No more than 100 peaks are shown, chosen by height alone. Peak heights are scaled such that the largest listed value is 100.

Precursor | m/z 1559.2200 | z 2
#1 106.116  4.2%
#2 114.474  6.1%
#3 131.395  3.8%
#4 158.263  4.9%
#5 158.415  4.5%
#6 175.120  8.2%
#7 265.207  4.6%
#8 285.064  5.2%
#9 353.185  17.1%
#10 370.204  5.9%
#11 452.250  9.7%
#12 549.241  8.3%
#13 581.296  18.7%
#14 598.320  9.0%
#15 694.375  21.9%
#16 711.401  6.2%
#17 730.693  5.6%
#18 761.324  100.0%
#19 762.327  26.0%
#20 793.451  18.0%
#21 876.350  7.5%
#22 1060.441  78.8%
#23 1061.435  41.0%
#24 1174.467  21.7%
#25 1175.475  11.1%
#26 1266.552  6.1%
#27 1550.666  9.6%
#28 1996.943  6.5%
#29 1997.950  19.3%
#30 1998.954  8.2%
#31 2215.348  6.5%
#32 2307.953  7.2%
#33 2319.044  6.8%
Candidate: QQLVELVAEQ(+0.98)ADLEQTFNPSDPDC(+57.02)VDR, probability 0.75 or QQLVELVAEQADLEQ(+0.98)TFNPSDPDC(+57.02)VDR, probability 0.10 or anything else, probability 0.15
Measured neutral mass: 3116.425 Da
What each peak is under the best match: 761.324 is y6, 1060.441 is y9, 1061.435 is y9 isotope, 762.327 is y6 isotope, 694.375 is b6-NH3, 1174.467 is y10, 581.296 is b5-NH3, 793.451 is b7-NH3, 353.185 is b3-NH3, 1175.475 is y10 isotope, 452.250 is b4-NH3, 1550.666 is y13, 598.320 is b5, 549.241 is y4, 175.120 is y1, 876.350 is y7, 2307.953 is y20, 711.401 is b6, 370.204 is b3

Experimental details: In terms of species, the sample is from Homo sapiens. Sample details: material: cell line. Digest: trypsin. Fragmented by HCD.